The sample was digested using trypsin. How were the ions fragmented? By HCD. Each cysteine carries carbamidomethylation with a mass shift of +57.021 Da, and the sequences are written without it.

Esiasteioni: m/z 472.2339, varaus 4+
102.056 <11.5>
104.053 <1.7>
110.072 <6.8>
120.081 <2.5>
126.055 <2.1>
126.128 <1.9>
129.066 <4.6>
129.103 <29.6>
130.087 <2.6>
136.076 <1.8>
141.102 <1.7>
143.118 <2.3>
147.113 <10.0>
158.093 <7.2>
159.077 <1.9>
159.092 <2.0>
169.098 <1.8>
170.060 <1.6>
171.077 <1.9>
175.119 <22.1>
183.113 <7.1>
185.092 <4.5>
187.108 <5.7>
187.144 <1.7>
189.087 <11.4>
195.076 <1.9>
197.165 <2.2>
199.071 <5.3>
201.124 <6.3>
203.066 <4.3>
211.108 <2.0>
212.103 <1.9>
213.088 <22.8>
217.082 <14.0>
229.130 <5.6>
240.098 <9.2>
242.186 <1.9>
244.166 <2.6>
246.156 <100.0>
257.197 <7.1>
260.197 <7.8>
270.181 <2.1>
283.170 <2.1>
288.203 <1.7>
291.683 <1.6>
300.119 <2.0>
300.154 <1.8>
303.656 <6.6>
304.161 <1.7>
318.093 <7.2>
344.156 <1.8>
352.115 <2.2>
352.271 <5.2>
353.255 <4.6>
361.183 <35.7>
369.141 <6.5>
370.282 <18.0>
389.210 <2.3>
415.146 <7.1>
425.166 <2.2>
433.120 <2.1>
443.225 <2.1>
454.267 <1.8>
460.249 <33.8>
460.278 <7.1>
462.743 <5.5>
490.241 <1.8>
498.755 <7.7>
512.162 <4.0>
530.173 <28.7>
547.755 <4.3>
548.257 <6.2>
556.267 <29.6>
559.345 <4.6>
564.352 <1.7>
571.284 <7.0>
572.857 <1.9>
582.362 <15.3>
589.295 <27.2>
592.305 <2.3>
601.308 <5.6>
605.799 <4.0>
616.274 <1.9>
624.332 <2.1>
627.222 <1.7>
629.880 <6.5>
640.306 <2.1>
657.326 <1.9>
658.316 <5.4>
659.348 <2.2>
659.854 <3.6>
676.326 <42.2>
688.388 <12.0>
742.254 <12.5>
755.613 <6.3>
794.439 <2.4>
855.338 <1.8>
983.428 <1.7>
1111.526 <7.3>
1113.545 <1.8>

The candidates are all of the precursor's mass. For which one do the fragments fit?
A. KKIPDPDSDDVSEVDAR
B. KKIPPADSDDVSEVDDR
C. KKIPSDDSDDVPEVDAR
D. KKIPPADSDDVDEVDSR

Choose A, KKIPDPDSDDVSEVDAR.

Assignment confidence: confident
Annotated peaks:
  102.056 Imm-E
  129.103 b(2)++
  158.093 y(1)-NH3+
  169.098 internal VS-H2O
  175.119 y(1)+
  185.092 internal PD-CO
  187.108 internal VS
  189.087 internal SE-CO
  199.071 internal SE-H2O
  203.066 internal DS
  213.088 internal PD
  217.082 internal SE
  229.130 y(2)-NH3+
  242.186 internal KI
  246.156 y(2)+
  257.197 b(2)+
  283.170 b(5)-NH3++
  291.683 b(5)++
  300.119 internal PDS
  318.093 internal DSD
  344.156 y(3)-NH3+
  352.271 b(3)-H2O+
  353.255 b(3)-NH3+
  361.183 y(3)+
  370.282 b(3)+
  389.210 b(7)-NH3++
  415.146 internal DPDS
  425.166 internal PDPD
  433.120 internal DSDD
  443.225 y(4)-NH3+
  454.267 internal KIPD
  460.249 y(4)+
  490.241 b(9)-NH3++
  498.755 b(9)++
  530.173 internal PDSDD
  547.755 b(10)-NH3++
  556.267 b(10)++
  564.352 b(5)-H2O+
  571.284 y(5)-H2O+
  582.362 b(5)+
  589.295 y(5)+
  605.799 b(11)++
  627.222 internal PDPDSD
  640.306 b(12)-H2O++
  658.316 y(6)-H2O+
  676.326 y(6)+
  794.439 b(7)+
  1111.526 b(10)+